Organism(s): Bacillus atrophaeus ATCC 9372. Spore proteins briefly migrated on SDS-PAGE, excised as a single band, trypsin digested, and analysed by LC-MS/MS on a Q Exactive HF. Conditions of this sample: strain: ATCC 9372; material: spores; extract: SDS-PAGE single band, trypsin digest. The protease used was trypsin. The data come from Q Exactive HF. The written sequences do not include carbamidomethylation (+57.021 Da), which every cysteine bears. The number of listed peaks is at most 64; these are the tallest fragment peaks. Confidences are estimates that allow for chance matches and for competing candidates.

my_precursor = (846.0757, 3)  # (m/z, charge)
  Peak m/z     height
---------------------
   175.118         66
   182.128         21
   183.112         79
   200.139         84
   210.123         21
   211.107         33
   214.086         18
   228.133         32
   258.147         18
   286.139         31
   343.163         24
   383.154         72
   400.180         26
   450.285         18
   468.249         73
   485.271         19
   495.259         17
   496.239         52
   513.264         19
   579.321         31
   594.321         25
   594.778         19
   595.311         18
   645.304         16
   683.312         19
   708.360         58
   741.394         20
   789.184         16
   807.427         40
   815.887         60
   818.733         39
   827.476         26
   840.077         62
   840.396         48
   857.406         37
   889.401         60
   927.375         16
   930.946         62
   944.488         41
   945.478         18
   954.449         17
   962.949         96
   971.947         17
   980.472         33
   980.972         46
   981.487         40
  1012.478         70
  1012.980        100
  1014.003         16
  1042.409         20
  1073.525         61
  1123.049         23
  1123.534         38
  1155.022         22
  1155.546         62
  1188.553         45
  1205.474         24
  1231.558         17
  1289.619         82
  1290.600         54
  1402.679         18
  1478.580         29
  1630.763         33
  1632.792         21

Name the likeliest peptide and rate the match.
QVDGIVFM[Oxidation]GGNITDEHVEEFKR
Chance of being right: 0.99

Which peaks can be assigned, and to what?
175.12 y1; 450.29 y3; 579.32 y4; 708.36 y5; 807.43 y6; 944.49 y7; 1073.53 y8; 1188.55 y9; 594.78 y9^2+; 1289.62 y10; 645.30 y10^2+; 1402.68 y11; 1630.76 y14; 815.89 y14^2+; 889.40 y15^2+; 962.95 y16^2+; 1012.48 y17^2+; 1155.02 y20^2+; 228.13 b2; 343.16 b3; 400.18 b4; 513.26 b5; 857.41 y15-CH4SO^2+; 930.95 y16-CH4SO^2+; 980.47 y17-CH4SO^2+; 210.12 b2-H2O; 211.11 b2-NH3; 383.15 b4-NH3; 495.26 b5-H2O; 496.24 b5-NH3; 594.32 b6-H2O; 595.31 b6-NH3; 741.39 b7-H2O; 200.14 a2; 485.27 a5; 840.08 p-H2O^3+; 840.40 p-NH3^3+; 286.14 DGI internal; 980.97 y17-CH4SO^2+ M+1; 1012.98 y17^2+ M+1